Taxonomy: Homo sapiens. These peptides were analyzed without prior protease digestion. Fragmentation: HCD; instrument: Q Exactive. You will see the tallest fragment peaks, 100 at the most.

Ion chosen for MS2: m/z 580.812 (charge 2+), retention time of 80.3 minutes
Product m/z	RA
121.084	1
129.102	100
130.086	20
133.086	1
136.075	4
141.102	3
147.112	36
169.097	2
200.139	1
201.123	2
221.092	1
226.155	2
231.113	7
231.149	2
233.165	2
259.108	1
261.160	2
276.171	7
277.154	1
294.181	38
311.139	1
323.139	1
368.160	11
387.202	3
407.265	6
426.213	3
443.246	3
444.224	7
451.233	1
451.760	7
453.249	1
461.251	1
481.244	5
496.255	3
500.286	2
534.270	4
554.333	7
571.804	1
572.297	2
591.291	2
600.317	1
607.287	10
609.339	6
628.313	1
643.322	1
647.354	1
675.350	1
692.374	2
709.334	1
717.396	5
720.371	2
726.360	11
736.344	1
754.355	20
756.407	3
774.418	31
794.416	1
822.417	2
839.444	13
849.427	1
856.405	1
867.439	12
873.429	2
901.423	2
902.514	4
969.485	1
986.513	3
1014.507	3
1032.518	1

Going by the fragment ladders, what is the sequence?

Precursor m/z = 580.812, charge = 2+, neutral mass = 1159.609 Da.

For the y series, read from the C-terminus and start from water plus a proton (19.018):
y1 147.112: +128.094 = K
y2 294.181: +147.069 = F
y3 407.265: +113.084 = L/I
y4 554.333: +147.068 = F
y5 717.396: +163.063 = Y
y6 774.418: +57.022 = G
y7 902.514: +128.096 = K
From the final y ion to the full peptide (MH+): 258.10 = maybe E + E

From the N-terminus, the b series, with one proton (1.007) as its origin:
b2 259.108: +258.101 = maybe E + E
b3 387.202: +128.094 = K
b4 444.224: +57.022 = G
b5 607.287: +163.063 = Y
b6 754.355: +147.068 = F
b7 867.439: +113.084 = L/I
b8 1014.507: +147.068 = F
Subtract the last b ion from the whole peptide (MH+, less water): 128.10 = K

So far the sequence reads {258.101}KGYFLFK, with masses in place of the unread parts. I and L are not distinguished.

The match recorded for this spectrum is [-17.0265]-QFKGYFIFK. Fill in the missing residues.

Gap 258.101 -> [-17.0265]-QF (258.100)
The peptide's calculated mass is 1159.607 Da.

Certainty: high, 99%
Peak annotations:
129.102	y1-H2O
294.181	y2
147.112	y1
774.418	y6
754.355	b6
130.086	y1-NH3
839.444	a7
867.439	b7
368.160	internal-GYF
726.360	a6
607.287	b5
444.224	b4
554.333	y4
231.113	a2
451.760	y7++
276.171	y2-H2O
407.265	y3
717.396	y5
481.244	internal-GYFI
902.514	y7
136.075	immonium Y
443.246	y7-NH3++
496.255	internal-FKGY
426.213	b4-H2O
986.513	a8
387.202	b3
1014.507	b8
572.297	precursor-NH3++
233.165	internal-FI-CO
261.160	internal-FI
849.427	b7-H2O
221.092	internal-GY
736.344	b6-H2O
259.108	b2
277.154	y2-NH3
311.139	internal-YF
571.804	precursor-H2O++